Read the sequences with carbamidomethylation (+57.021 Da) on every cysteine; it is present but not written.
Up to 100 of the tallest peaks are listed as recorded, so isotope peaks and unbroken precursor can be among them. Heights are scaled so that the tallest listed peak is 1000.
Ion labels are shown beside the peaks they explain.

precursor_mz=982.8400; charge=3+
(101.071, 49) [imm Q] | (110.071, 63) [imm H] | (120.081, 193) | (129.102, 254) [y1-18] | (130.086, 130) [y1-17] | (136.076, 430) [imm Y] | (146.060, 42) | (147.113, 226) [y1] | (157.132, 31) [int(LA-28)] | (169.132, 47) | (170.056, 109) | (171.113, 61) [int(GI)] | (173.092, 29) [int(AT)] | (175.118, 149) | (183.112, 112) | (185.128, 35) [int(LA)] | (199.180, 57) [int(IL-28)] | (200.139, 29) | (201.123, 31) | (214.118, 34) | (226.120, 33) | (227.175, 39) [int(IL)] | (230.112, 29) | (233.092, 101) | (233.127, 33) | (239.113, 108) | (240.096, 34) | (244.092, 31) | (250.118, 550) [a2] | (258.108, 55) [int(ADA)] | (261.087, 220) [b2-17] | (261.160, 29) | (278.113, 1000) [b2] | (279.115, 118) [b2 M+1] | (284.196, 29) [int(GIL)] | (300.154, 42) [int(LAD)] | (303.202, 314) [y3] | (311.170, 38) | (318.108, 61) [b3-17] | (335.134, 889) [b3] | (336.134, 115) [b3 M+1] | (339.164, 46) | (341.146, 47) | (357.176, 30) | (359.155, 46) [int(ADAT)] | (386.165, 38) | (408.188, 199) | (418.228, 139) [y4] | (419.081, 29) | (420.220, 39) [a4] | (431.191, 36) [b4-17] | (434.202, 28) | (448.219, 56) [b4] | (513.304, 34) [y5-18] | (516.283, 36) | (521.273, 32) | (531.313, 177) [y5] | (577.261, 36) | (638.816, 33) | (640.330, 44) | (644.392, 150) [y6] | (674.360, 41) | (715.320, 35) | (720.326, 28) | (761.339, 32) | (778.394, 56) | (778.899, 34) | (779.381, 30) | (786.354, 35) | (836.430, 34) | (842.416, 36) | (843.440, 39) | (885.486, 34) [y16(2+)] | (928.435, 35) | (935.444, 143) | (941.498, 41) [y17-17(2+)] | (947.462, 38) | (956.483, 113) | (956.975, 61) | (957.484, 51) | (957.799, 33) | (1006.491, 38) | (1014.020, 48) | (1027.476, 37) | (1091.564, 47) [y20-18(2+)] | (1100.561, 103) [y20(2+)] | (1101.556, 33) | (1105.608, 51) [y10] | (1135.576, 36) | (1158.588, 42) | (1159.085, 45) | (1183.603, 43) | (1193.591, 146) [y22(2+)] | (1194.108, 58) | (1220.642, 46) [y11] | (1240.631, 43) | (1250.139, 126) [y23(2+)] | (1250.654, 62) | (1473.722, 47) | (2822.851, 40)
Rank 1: NYGILADATEQ(deam)VGQHKDAYQVILDGVK (prob. 0.50) or NYGILADATEQVGQ(deam)HKDAYQVILDGVK (prob. 0.40)
These differ only in where the modification sits.
Taxon: Homo sapiens
Neutral mass: 2945.498 Da

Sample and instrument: Source species: Homo sapiens. Protein digestion was performed with trypsin. Fragmentation used: HCD.